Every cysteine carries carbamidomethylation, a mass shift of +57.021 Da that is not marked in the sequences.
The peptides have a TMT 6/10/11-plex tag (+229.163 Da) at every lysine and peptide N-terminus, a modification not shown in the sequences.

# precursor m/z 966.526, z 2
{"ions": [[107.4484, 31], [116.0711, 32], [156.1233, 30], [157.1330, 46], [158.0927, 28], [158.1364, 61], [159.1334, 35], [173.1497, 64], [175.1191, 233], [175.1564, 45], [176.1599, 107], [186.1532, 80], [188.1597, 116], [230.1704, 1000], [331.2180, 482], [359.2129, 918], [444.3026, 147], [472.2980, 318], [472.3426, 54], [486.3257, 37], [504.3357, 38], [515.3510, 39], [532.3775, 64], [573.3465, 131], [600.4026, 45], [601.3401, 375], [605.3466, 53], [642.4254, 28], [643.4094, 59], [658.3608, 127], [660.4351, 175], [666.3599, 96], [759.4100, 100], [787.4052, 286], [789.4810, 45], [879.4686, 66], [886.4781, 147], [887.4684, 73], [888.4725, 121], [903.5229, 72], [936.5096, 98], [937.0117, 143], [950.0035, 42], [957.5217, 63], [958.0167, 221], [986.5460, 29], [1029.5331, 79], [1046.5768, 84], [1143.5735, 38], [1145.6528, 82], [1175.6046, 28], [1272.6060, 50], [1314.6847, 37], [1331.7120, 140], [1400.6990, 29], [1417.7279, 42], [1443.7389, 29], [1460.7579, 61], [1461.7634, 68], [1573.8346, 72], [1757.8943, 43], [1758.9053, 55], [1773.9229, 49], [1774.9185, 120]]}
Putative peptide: ELEGEVE[Methyl]NEQKR - 90%
Mods: methylation on E7; Theoretical neutral mass: 1931.0366 Da; Backbone bonds with an ion: 11 of 11; Observed mass: 1931.037 Da
Fragment ions:
tag ion 230.17
b1 359.21
a1 331.22
b3 601.34
b2 472.30
b5 787.41
y1 175.12
p-NH3^2 958.02
y3 660.44
a2 444.30
b6 886.48
y9 1331.71
a3 573.35
b4 658.36
a5 759.41
y9^2 666.36
y6 1046.58
y7 1145.65
b7 1029.53
y11 1573.83
y5 903.52
y10 M+1 1461.76
b11^2 879.47
y2 532.38
p-H2O^2 957.52
y10 1460.76
y3-NH3 643.41
b9 1272.61
y4 789.48
y2-NH3 515.35
b8 1143.57
internal QK 486.33
y9-NH3 1314.68
y10-NH3 1443.74
y3-H2O 642.43
y1-NH3 158.09

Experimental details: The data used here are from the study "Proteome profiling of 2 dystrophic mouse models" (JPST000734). Sampled organism(s): Mus musculus. Recorded for this sample: strain: C57BL/6 background; material: tibialis anterior muscle; health: mixed: healthy and Duchenne muscular dystrophy models; time: 80 weeks of age; multiplexed genotypes: wild type, mdx, mdx52 (3 mice each); fraction: IEF fraction 48. The protease used was trypsin. For these measurements the instrument was Q Exactive and fragmentation was done by HCD.